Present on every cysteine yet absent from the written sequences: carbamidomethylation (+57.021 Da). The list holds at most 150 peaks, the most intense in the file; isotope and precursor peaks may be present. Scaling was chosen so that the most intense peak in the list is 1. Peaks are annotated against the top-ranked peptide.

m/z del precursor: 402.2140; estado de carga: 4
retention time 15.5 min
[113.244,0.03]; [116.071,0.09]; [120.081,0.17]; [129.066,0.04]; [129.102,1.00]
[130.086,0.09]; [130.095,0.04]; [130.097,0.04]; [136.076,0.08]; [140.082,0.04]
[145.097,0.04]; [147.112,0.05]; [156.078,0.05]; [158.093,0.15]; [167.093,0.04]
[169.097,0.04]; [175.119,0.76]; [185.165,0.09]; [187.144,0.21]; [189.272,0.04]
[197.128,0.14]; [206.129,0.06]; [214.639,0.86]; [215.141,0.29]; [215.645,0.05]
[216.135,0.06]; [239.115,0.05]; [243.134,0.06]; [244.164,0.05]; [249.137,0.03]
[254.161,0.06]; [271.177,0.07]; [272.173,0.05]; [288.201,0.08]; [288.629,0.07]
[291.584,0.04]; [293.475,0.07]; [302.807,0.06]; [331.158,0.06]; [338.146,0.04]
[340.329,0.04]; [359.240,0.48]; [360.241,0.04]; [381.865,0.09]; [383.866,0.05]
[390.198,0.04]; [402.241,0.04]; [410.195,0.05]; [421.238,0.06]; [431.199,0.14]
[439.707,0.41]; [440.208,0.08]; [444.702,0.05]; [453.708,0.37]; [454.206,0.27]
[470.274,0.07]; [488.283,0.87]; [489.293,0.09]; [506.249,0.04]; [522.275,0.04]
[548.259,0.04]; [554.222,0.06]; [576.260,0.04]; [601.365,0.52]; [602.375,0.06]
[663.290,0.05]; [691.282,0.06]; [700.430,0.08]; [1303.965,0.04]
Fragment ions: y1-NH3 = 158.093, y1 = 175.119, internal-IE-CO = 215.141, b2 = 216.135, internal-TH = 239.115, internal-IE = 243.134, y2-NH3 = 271.177, y2 = 288.201, b8^3 = 302.807, b3 = 331.158, internal-HEA = 338.146, y3 = 359.240, y3 iso1 = 360.241, b8-H2O^2 = 444.702, b8^2 = 453.708, b8^2 iso1 = 454.206, y4-H2O = 470.274, y4 = 488.283, y5 = 601.365, y6 = 700.430
Proposed peptides: {"SKDTHEAHVIEAIR": 0.99}
Modified residues: none
Calculated monoisotopic mass: 1604.8271 Da
Error: -0.1 ppm
Cleavages seen: 8 of 13
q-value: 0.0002
Protein's organism: Phaeodactylum tricornutum
Residues the ladder does not order: S1-K2, T4-H8

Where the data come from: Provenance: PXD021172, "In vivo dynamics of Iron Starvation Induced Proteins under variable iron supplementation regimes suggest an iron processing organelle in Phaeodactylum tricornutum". In terms of species, the sample is from Phaeodactylum tricornutum. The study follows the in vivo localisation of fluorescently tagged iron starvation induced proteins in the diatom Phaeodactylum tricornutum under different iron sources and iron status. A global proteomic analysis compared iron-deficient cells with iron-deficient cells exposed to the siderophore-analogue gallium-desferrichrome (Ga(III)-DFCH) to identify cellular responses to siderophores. Recorded for this sample: material: cells. The digesting enzyme was trypsin. Analysis was carried out on Q Exactive Plus.